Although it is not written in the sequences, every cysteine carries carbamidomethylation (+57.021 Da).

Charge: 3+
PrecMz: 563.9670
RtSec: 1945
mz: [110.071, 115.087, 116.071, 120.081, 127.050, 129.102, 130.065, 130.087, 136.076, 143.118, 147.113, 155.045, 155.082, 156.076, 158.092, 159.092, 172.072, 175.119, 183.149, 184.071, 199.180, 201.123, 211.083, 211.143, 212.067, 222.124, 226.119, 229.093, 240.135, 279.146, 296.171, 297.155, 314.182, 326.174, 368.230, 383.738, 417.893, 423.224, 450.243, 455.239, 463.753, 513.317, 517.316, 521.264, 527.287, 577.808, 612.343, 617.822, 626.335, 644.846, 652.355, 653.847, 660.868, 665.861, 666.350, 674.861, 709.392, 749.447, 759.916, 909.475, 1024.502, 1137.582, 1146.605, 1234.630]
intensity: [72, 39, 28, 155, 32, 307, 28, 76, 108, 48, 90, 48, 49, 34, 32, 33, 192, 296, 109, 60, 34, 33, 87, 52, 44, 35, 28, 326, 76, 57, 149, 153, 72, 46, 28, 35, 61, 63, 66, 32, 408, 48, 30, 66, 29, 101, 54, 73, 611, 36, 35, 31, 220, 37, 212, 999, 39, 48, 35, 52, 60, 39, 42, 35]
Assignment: GNGLPPLDCPRGAPIR
Match confidence: confident
Modified residues: only the fixed ones; Elemental formula: C72H120N24O21S; Monoisotopic mass: 1688.8781 Da; Error: +0.7 ppm; Intensity explained: 64%; Observed mass: 1688.879 Da
Assigned peaks: 175.119 = y1 +R, 513.317 = y5, 383.738 = y7^2 +PR, 463.753 = y8^2 +C, 521.264 = y9^2 +D, 577.808 = y10^2 +L, 626.335 = y11^2 +P, 674.861 = y12^2 +P, 759.916 = y14^2 +GL, 172.072 = b2 +GN, 229.093 = b3 +G, 158.092 = y1-17, 368.230 = y3-17, 749.447 = y7-17, 909.475 = y8-17, 455.239 = y8-17^2, 1024.502 = y9-17, 1137.582 = y10-17, 1234.630 = y11-17, 617.822 = y11-17^2, 665.861 = y12-18^2, 666.350 = y12-17^2, 155.045 = b2-17, 211.083 = b3-18, 212.067 = b3-17, 183.149 = internal-LP-28, 211.143 = internal-LP, 226.119 = internal-GAP, 326.174 = internal-PLD, 423.224 = internal-PPLD

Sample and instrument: Recorded for this sample: run type: standard. Peptides were fragmented with HCD. Origin: chemical peptide synthesis.